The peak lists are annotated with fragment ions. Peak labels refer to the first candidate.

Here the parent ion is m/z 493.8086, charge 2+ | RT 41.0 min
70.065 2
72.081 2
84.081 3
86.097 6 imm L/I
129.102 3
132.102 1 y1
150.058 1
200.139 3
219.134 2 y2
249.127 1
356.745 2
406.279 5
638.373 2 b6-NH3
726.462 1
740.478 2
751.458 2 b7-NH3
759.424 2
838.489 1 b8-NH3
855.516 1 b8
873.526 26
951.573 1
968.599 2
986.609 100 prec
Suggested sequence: AARSRILSI [strong, 90%]
Mods: none
Elemental formula: C42H79N15O12
Precursor error: -0.6 ppm
Residues the ladder does not order: A1-L7

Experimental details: Organisms in this study: Homo sapiens and Human immunodeficiency virus 1. Sample details: strain: CD4.221-C*12:02; material: B lymphoblastoid cells; treatment: HIV-1 NL4-3 PolV472A infection; genotype: virus Pol V472A mutant; time: 3 days post infection; extract: HLA class I peptides (W6/32 immunoprecipitation); fraction: even fraction pool. Keep in mind that nobody digested this sample with a protease before measuring it. Which instrument? Q Exactive HF.